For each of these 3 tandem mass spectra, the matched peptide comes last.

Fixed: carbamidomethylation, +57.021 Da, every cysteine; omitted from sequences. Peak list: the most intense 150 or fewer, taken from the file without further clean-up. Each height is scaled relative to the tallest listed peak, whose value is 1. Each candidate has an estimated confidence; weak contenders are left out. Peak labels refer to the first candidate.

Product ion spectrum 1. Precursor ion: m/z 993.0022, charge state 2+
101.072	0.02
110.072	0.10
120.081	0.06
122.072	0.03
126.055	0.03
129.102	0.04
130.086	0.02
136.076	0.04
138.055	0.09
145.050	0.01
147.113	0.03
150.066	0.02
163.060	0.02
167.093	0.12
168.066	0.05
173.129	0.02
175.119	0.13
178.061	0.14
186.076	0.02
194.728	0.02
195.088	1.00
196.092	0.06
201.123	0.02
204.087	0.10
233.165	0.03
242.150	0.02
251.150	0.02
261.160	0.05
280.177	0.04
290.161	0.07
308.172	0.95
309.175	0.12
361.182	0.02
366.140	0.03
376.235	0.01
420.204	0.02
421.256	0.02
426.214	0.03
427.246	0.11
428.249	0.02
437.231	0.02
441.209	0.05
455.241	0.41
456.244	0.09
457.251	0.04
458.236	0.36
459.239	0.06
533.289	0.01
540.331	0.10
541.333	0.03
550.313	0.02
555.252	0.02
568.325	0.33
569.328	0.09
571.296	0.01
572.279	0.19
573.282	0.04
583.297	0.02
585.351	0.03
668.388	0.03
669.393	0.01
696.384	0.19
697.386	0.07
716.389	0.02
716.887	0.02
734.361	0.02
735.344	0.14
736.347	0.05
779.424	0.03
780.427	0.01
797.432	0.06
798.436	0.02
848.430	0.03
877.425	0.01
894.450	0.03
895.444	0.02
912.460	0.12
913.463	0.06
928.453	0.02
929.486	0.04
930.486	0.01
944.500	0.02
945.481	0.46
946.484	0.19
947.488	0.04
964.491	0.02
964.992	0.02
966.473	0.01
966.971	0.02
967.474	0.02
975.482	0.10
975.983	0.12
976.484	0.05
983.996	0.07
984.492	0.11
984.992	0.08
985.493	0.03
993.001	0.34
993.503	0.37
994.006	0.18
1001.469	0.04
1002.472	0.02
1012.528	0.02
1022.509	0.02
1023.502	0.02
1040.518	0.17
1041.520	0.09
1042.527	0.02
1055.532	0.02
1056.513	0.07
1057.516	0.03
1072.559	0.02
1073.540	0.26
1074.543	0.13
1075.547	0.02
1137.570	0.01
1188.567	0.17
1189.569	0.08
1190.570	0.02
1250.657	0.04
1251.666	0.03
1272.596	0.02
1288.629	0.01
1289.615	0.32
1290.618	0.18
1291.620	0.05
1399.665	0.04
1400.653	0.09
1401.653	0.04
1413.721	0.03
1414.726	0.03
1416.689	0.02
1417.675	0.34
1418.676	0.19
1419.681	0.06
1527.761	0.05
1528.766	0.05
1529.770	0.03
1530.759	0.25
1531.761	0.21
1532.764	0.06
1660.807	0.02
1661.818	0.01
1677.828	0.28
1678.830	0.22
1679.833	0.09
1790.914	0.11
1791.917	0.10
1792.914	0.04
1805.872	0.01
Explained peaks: y1 +R 175.12, y3 +GQ[Deamidated] 361.18, y4 +P 458.24, y5 +N 572.28, y6 +Y 735.34, y7 +I 848.43, y8 +P 945.48, y9 +Q 1073.54, y10 +D 1188.57, y11 +T 1289.62, y12 +Q 1417.68, y13 +L 1530.76, y14 +F 1677.83, y15 +L 1790.91, y16 2+ +H 964.49, b2 +GH 195.09, b3 +L 308.17, b4 +F 455.24, b5 +L 568.33, b6 +Q 696.38, b7 +T 797.43, b8 +D 912.46, b9 +Q 1040.52, b10 +P 1137.57, b11 +I 1250.66, b12 +Y 1413.72, b13 +N 1527.76, y4-NH3 441.21, y5-NH3 555.25, y8-NH3 928.45, y9-NH3 1056.51, y11-NH3 1272.60, y12-H2O 1399.67, y12-NH3 1400.65, y14-NH3 1660.81, b3-H2O 290.16, b4-H2O 437.23, b5-H2O 550.31, b7-H2O 779.42, b8-H2O 894.45, b9-H2O 1022.51, a2 167.09, a3 280.18, a4 427.25, a5 540.33, a6 668.39, a9 1012.53, prec-H2O 2+ 984.00, prec-NH3 2+ 984.49, prec 2+ 993.00, internal LF-CO 233.17, internal LQ 242.15, internal HL 251.15, internal LF 261.16, immonium Q 101.07, immonium H 110.07, immonium F 120.08, immonium Y 136.08, b2 isotope 196.09, b3 isotope 309.18, a4 isotope 428.25, b4 isotope 456.24, b4 2nd isotope 457.25, y4 isotope 459.24, a5 isotope 541.33, b5 isotope 569.33, y5 isotope 573.28, a6 isotope 669.39, b6 isotope 697.39, y6 isotope 736.35, b7-H2O isotope 780.43, b7 isotope 798.44, b8 isotope 913.46, y8 isotope 946.48, y8 2nd isotope 947.49, y16 2+ isotope 964.99, prec-NH3 2+ isotope 984.99, prec-NH3 2+ 2nd isotope 985.49, prec 2+ isotope 993.50, prec 2+ 2nd isotope 994.01, b9 isotope 1041.52, b9 2nd isotope 1042.53, y9-NH3 isotope 1057.52, y9 isotope 1074.54, y9 2nd isotope 1075.55, y10 isotope 1189.57, y10 2nd isotope 1190.57, b11 isotope 1251.67, y11 isotope 1290.62, y11 2nd isotope 1291.62, y12-NH3 isotope 1401.65, b12 isotope 1414.73, y12 isotope 1418.68, y12 2nd isotope 1419.68, b13 isotope 1528.77, b13 2nd isotope 1529.77, y13 isotope 1531.76, y13 2nd isotope 1532.76, y14-NH3 isotope 1661.82, y14 isotope 1678.83, y14 2nd isotope 1679.83, y15 isotope 1791.92, y15 2nd isotope 1792.91
Ranking: {"GHLFLQTDQPIYNPGQ[Deamidated]R": "99%"}
Modified residues: deamidation on Q16; Theoretical neutral mass: 1983.9803 Da; Cleavages seen: 15 of 16

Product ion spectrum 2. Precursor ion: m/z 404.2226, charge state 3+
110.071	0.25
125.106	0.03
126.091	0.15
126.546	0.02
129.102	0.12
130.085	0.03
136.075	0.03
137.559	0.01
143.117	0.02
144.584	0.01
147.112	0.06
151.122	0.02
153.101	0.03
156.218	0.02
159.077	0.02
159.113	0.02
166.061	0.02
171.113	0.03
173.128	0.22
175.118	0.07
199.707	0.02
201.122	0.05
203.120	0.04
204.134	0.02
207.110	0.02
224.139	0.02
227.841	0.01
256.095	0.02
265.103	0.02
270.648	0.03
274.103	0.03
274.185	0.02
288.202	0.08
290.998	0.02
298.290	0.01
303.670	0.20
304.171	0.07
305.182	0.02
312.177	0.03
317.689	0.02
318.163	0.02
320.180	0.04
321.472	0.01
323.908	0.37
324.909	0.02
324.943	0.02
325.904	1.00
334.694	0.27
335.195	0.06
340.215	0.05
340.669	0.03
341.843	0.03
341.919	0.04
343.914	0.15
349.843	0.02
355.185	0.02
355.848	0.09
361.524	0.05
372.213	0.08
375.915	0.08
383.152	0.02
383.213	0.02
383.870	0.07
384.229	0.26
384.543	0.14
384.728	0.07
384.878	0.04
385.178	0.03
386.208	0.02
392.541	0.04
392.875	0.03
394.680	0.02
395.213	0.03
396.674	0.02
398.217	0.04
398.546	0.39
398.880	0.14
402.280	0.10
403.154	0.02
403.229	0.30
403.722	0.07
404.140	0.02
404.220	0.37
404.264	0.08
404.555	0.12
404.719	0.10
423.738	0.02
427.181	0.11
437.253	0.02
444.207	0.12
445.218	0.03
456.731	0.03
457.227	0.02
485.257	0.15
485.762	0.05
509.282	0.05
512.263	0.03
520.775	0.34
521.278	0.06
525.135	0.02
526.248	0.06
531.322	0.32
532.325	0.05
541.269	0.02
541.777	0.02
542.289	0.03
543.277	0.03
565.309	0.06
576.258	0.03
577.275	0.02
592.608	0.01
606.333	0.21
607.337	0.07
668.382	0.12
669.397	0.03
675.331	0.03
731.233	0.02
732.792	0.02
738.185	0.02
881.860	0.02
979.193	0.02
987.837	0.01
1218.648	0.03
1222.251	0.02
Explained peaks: y1 +K 147.11, y3 +VR 402.28, y4 +E 531.32, y5 +H 668.38, y5 2+ 334.69, y6 2+ +V 384.23, y8 2+ +SD 485.26, y9 2+ +A 520.78, b1 +[Acetyl]-K 171.11, b4 +ASD 444.21, b5 +V 543.28, b6 2+ +H 340.67, y1-H2O 129.10, y1-NH3 130.09, y9-NH3 2+ 512.26, b2-H2O 224.14, b4-NH3 427.18, b5-NH3 526.25, b7-NH3 2+ 396.67, a1 143.12, prec-H2O 3+ 398.22, prec-NH3 3+ 398.55, prec 3+ 404.22, internal ASD 274.10, immonium H 110.07, y5 2+ isotope 335.20, y6 2+ isotope 384.73, prec-NH3 3+ isotope 398.88, prec 3+ isotope 404.56, y8 2+ isotope 485.76, y9 2+ isotope 521.28, y4 isotope 532.33
Ranking: {"[Acetyl]-KASDVHEVRK": "99%"}
Modified residues: acetylation on the N-terminus; Theoretical neutral mass: 1209.6466 Da; Cleavages seen: 7 of 9

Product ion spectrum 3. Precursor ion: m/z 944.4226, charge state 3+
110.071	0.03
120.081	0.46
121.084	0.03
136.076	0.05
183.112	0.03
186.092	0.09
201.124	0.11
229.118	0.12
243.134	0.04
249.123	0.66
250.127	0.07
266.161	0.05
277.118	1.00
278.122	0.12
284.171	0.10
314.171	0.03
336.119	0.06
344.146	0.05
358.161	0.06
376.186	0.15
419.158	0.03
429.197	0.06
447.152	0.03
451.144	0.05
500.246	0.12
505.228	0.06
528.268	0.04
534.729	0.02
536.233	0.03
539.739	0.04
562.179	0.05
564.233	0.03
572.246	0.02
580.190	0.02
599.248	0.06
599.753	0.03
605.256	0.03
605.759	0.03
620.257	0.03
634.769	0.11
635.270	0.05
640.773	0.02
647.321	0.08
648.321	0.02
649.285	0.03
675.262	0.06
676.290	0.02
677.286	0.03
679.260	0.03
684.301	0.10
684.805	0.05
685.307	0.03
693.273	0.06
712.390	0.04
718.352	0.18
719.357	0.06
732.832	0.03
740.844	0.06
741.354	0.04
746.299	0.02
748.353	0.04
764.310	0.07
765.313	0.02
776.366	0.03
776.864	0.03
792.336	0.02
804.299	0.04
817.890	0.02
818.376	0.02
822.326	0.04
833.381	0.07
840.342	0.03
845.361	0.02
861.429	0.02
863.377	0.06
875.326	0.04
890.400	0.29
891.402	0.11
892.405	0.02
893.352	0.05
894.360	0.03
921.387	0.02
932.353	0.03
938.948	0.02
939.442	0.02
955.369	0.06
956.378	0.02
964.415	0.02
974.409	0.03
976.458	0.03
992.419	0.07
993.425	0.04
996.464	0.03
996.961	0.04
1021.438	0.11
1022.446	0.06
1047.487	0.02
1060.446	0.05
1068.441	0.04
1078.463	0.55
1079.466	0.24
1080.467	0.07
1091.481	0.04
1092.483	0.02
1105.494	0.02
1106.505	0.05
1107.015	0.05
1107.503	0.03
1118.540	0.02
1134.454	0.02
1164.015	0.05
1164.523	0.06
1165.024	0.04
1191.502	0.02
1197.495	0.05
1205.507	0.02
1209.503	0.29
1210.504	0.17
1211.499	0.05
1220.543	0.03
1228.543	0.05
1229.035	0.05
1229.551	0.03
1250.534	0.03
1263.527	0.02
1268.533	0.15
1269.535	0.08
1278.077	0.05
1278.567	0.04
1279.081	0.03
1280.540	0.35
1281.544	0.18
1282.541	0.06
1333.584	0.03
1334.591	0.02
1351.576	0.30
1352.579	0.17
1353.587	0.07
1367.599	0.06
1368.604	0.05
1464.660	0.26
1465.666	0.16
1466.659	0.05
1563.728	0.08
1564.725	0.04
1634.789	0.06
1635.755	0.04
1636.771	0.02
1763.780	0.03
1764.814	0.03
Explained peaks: y2 +HK 284.17, y4 +SE 500.25, y5 +F 647.32, y6 +A 718.35, y7 +D 833.38, y8 +G 890.40, y9 +M 1021.44, y10 +G 1078.46, y10 2+ 539.74, y11 +M 1209.50, y11 2+ 605.26, y12 +A 1280.54, y12 2+ 640.77, y13 +A 1351.58, y13 2+ 676.29, y14 +L 1464.66, y14 2+ 732.83, y15 +V 1563.73, y16 2+ +A 817.89, y18 2+ +LE 938.95, y19 2+ +D 996.46, y21 2+ +GY 1106.51, y22 2+ +D 1164.02, y23 2+ +E 1228.54, y24 2+ +V 1278.08, b2 +FE 277.12, b3 +V 376.19, b4 +E 505.23, b5 +D 620.26, b7 +GY 840.34, b8 +D 955.37, b10 +LE 1197.50, b11 +A 1268.53, b12 +V 1367.60, y2-H2O 266.16, y10-H2O 1060.45, y11-H2O 1191.50, b7-H2O 822.33, a2 249.12, internal EV-CO 201.12, internal EV 229.12, internal LE 243.13, internal LEA 314.17, internal DGY 336.12, internal VED 344.15, internal EVE 358.16, internal DLEA 429.20, internal DGYD 451.14, immonium H 110.07, immonium F 120.08, immonium Y 136.08, immonium F isotope 121.08, a2 isotope 250.13, b2 isotope 278.12, y11 2+ isotope 605.76, y5 isotope 648.32, y6 isotope 719.36, y8 isotope 891.40, y8 2nd isotope 892.41, y18 2+ isotope 939.44, b8 isotope 956.38, y19 2+ isotope 996.96, y9 isotope 1022.45, y10 isotope 1079.47, y10 2nd isotope 1080.47, y21 2+ isotope 1107.02, y22 2+ isotope 1164.52, y22 2+ 2nd isotope 1165.02, y11 isotope 1210.50, y11 2nd isotope 1211.50, y23 2+ isotope 1229.04, b11 isotope 1269.54, y12 isotope 1281.54, y12 2nd isotope 1282.54, y13 isotope 1352.58, y13 2nd isotope 1353.59, b12 isotope 1368.60, y14 isotope 1465.67, y14 2nd isotope 1466.66, y15 isotope 1564.73
Ranking: {"FEVEDGYDLEAVLAAMGMGDAFSEHK": "99%"}
Modified residues: none; Theoretical neutral mass: 2830.2466 Da; Cleavages seen: 20 of 25

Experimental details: The sample is from Homo sapiens. Protein digestion was performed with trypsin. Fragmentation was carried out by HCD.